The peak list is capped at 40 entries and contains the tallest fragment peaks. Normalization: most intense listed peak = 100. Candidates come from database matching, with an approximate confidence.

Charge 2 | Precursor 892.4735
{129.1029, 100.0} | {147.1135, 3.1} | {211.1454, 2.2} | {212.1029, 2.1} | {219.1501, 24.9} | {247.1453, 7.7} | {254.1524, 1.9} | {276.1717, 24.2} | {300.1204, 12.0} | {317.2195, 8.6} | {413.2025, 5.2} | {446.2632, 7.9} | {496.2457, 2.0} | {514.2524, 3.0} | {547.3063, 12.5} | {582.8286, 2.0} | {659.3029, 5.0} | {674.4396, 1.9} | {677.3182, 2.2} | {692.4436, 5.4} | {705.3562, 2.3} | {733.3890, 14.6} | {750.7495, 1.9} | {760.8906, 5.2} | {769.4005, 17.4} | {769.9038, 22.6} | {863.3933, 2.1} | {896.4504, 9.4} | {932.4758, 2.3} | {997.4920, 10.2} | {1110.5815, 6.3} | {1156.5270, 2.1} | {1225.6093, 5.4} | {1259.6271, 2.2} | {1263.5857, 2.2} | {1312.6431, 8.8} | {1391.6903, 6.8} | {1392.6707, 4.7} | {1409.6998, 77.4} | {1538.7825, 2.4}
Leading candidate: VFKPSDLTYWTEGLK
Posterior probability: 99%
PTMs: none | Calculated mass: 1782.9192 Da | Bonds covered: 12 of 14 | From protein: PH domain-containing protein DDB_G0275795 (DDB_G0275795, Q1ZXL0) | Location: 198-212 | Taxon: Dictyostelium discoideum | Neutral mass: 1782.932 Da | Order not fixed by the main ion series: V1-F2, G13-L14
What each peak is: 129.1029 -> y1-H2O, 147.1135 -> y1, 219.1501 -> a2, 247.1453 -> b2, 276.1717 -> FK internal, 300.1204 -> PSD internal, 317.2195 -> y3, 413.2025 -> PSDL internal, 446.2632 -> y4, 514.2524 -> PSDLT internal, 547.3063 -> y5, 677.3182 -> PSDLTY internal, 705.3562 -> y12(2+), 733.3890 -> y6, 760.8906 -> y13-NH3(2+), 769.4005 -> y13(2+), 769.9038 -> y13(2+) isotope, 896.4504 -> y7, 997.4920 -> y8, 1110.5815 -> y9, 1225.6093 -> y10, 1312.6431 -> y11, 1391.6903 -> y12-H2O, 1392.6707 -> y12-NH3, 1409.6998 -> y12

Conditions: The sample was prepared from Dictyostelium discoideum. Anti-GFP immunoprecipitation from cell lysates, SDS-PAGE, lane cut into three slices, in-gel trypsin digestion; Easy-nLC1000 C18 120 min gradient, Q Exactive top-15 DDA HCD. The proteins had been digested by trypsin. Instrument used: Q Exactive. Fragmentation used: HCD.